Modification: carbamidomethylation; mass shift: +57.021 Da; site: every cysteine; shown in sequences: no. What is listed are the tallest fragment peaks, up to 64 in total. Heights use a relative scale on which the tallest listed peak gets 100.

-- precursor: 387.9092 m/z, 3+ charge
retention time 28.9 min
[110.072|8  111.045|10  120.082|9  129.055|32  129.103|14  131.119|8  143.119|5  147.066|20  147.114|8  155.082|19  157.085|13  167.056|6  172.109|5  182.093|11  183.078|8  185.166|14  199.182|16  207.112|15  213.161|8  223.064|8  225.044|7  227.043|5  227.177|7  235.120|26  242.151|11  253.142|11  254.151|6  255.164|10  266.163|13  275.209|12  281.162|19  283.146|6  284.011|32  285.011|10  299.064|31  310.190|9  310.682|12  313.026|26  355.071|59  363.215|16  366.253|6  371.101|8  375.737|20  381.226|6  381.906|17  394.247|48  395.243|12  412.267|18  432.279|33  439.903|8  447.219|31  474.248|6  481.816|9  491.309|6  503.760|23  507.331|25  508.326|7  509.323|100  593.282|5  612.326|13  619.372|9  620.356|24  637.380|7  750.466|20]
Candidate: QAVLLQPHKK [99%]
Mods: none; Chemical formula: C53H92N16O13; Mass error: +2.4 ppm; Explained intensity: 54%; Source protein: V-type proton ATPase subunit C 2 (ATP6V1C2, Q8NEY4); Residues: 362-371; Taxon: Homo sapiens; Measured neutral mass: 1160.706 Da; Residues whose order the peaks leave open: Q1-A2
Fragment annotation:
| m/z | ion |
|---|---|
| 110.072 | H immonium |
| 129.103 | y1-18 |
| 147.114 | y1 |
| 172.109 | a2 |
| 182.093 | b2-18 |
| 183.078 | b2-17 |
| 185.166 | int(VL-28) |
| 199.182 | int(LL-28) |
| 213.161 | int(VL) |
| 227.177 | int(LL) |
| 235.120 | int(PH) |
| 242.151 | int(LQ) |
| 255.164 | y4^2+ |
| 266.163 | int(HK) |
| 275.209 | y2 |
| 281.162 | b3-18 |
| 310.682 | y5-17^2+ |
| 363.215 | int(PHK) |
| 375.737 | y6^2+ |
| 381.906 | parent-18^3+ |
| 394.247 | b4-18 |
| 395.243 | y3-17 |
| 412.267 | y3 |
| 432.279 | y7^2+ |
| 481.816 | y8^2+ |
| 491.309 | y4-18 |
| 507.331 | b5-18 |
| 509.323 | y4 |
| 620.356 | y5-17 |
| 637.380 | y5 |
| 750.466 | y6 |

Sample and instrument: Sample organism: Homo sapiens. Fragmentation by HCD.